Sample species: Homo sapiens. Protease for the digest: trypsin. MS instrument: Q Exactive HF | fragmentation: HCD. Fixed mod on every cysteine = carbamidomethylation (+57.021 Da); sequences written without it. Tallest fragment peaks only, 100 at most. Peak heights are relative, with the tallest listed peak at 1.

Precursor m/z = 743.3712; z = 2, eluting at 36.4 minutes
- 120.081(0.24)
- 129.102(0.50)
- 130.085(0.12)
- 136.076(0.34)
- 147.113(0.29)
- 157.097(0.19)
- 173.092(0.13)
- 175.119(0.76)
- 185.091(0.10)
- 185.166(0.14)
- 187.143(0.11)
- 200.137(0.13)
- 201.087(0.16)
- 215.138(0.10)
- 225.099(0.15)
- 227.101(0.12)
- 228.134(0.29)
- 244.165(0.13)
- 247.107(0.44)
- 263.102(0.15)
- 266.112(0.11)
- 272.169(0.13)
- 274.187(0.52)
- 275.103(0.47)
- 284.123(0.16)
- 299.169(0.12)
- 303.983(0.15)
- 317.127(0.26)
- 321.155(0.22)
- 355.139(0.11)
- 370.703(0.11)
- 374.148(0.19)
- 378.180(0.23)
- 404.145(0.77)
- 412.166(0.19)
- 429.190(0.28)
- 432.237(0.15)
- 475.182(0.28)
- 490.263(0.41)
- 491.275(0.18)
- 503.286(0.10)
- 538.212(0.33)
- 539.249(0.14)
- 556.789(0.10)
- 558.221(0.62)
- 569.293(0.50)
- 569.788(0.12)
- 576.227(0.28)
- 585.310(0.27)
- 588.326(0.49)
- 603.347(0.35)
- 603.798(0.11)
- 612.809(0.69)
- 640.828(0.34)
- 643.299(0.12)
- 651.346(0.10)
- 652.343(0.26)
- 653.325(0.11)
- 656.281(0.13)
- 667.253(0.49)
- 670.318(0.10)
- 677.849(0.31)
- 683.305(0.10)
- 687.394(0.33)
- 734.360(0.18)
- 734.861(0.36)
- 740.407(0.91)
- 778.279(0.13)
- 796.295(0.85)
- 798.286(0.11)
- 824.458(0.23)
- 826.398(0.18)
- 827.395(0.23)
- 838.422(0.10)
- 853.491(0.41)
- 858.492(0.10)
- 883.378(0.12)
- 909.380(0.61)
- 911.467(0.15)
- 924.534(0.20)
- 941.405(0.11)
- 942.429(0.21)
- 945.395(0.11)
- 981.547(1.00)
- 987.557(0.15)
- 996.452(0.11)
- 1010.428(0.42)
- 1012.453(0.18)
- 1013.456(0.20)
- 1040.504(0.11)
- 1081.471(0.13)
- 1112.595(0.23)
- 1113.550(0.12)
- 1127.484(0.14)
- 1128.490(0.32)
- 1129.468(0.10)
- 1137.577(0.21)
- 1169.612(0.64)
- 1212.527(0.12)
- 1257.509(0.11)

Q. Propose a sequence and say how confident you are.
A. MGQGMGAIHLSEVR, probability 99%

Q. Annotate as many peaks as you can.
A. y(1) 175.119; y(2) 274.187; b(3) 317.127; b(4) 374.148; y(4) 490.263; y(9)^2 491.275; y(10)^2 556.789; y(11)^2 585.310; y(5) 603.347; y(12)-NH3^2 640.828; y(13)^2 677.849; precursor-H2O^2 734.360; precursor-NH3^2 734.861; y(6) 740.407; y(7) 853.491; y(8) 924.534; y(9) 981.547; y(10) 1112.595; y(11) 1169.612

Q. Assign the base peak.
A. m/z 981.547 is labelled y(9), which refers to the last 9 residues (GAIHLSEVR), charge 1+.

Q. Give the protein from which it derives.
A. Lysyl oxidase homolog 3 (LOXL3, P58215), residues 362 to 375.

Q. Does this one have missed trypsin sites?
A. No.

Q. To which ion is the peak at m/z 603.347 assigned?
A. For m/z 603.347, the assignment is y(5): the last 5 residues (LSEVR), charge 1+.